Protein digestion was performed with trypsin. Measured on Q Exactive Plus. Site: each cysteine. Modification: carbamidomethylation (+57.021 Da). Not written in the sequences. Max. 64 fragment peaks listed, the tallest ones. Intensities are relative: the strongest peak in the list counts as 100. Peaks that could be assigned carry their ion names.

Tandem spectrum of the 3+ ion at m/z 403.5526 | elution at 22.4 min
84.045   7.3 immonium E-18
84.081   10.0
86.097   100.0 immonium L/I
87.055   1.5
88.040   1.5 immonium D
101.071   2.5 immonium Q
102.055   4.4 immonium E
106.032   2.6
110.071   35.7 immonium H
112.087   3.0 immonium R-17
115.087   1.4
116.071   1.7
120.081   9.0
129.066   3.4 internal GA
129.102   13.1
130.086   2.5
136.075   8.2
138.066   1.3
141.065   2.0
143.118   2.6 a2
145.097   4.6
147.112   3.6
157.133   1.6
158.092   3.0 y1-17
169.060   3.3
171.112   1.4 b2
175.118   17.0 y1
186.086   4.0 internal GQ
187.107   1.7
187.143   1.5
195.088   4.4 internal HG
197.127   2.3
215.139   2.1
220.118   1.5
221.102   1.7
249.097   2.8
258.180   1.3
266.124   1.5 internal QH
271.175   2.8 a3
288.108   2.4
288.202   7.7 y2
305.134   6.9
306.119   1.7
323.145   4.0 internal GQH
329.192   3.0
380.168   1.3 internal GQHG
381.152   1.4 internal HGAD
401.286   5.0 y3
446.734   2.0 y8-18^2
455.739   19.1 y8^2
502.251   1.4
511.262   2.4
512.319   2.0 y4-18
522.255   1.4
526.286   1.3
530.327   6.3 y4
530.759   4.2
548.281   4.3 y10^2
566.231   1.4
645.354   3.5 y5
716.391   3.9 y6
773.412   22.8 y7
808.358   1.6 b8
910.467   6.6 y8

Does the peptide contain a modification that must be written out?
Negative.

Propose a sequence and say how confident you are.
IGQHGADEILR (confident)

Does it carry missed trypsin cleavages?
Zero.